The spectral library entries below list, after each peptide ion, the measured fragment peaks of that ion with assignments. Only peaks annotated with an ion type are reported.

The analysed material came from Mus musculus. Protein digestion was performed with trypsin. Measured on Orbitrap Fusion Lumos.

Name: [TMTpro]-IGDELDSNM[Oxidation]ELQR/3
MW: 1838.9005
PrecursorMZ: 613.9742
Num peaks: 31
158.092 6 y1-NH3
173.055 3 internal GD
175.118 31 y1
229.118 5 internal LD
245.076 4 internal DE
286.150 9 y2-NH3
303.177 18 y2
305.214 23 whole tag
390.303 14 a1
399.234 4 y3-NH3
416.260 21 y3
418.297 39 b1
475.319 15 b2
527.292 6 y4-H2O
545.303 21 y4
590.345 76 b3
628.339 13 y5-CH4SO
691.393 21 a4
692.337 7 y5
719.387 100 b4
742.381 15 y6-CH4SO
804.474 4 a5
806.380 5 y6
829.413 32 y7-CH4SO
832.469 7 b5
893.411 9 y7
944.439 39 y8-CH4SO
947.496 11 b6
990.422 3 y8-H2O
1008.438 10 y8
1057.524 4 y9-CH4SO
Conf.: 0.99

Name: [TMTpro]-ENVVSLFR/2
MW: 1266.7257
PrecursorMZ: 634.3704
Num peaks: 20
112.086 9 imm R-NH3
120.080 49 imm F
158.092 21 y1-NH3
175.118 100 y1
305.160 35 y2-NH3
305.213 24 whole tag
313.186 10 internal NVV
322.186 19 y2
406.261 11 a1
434.259 27 b1
522.301 18 y4
548.298 66 b2
619.371 24 a3
621.371 9 y5
647.367 71 b3
720.437 8 y6
746.433 25 b4
815.456 26 b5-H2O
833.464 12 b5
834.475 24 y7
Conf.: 0.99